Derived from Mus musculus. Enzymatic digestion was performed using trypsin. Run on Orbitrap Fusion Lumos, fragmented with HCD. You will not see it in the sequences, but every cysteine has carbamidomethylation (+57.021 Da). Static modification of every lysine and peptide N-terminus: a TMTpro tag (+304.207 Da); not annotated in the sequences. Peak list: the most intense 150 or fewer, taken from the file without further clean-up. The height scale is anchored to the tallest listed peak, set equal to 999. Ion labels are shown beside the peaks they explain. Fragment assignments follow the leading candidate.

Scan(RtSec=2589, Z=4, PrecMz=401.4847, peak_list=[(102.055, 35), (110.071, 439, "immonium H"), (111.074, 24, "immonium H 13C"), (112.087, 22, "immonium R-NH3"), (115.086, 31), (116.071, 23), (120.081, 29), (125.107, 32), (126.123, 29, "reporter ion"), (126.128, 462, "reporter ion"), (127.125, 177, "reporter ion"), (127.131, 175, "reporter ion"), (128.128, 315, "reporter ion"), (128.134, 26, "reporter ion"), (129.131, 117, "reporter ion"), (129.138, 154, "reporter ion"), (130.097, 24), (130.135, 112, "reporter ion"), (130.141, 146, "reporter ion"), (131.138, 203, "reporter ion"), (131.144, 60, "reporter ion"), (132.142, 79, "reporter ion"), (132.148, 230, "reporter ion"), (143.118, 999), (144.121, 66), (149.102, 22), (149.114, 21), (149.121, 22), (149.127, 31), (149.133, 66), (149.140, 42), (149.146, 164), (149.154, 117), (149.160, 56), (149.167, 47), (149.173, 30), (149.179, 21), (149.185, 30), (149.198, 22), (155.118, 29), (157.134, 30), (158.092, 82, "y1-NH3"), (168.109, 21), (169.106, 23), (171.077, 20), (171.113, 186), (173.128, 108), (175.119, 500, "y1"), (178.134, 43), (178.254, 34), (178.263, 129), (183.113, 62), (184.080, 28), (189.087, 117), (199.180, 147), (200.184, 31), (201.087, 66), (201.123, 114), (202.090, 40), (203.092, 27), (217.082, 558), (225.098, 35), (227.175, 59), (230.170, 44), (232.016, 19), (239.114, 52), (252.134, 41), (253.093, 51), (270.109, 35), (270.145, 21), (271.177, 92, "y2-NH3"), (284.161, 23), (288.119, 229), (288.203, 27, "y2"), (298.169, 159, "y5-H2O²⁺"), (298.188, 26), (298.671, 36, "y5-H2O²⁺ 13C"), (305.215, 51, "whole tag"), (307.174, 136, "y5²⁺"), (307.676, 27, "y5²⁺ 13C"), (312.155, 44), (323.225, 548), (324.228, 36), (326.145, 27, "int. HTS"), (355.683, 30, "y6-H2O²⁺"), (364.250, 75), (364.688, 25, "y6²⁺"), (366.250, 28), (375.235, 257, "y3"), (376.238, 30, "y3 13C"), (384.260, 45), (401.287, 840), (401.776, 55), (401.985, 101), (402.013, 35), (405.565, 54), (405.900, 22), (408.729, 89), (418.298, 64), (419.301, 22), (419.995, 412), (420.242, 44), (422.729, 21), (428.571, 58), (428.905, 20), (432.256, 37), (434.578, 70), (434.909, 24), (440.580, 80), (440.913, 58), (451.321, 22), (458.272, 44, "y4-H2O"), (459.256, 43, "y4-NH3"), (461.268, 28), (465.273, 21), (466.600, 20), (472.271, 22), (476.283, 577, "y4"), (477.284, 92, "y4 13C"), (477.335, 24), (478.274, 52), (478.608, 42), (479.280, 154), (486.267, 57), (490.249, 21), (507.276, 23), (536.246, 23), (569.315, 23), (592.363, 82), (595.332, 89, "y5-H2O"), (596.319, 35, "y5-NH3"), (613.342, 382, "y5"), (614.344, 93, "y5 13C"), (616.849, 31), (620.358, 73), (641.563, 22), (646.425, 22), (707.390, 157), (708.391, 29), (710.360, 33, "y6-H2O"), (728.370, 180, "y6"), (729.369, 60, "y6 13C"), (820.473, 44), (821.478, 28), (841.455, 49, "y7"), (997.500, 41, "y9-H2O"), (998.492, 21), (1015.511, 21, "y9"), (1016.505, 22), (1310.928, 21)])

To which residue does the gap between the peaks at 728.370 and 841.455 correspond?
Gap of 113.085 observed, consistent with residue mass 113.084 for leucine or isoleucine (L/I).

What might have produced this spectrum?
GLLSSLDHTSIR
How sure: 0.98

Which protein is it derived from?
Cytochrome c1, heme protein, mitochondrial (Cyc1, Q9D0M3), residues 100 to 111.

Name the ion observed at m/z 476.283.
The signal at m/z 476.283 is annotated y4: the last 4 residues (TSIR), charge 1+.

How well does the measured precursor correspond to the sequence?
m/z (calc) = 401.4838; error = +2.2 ppm.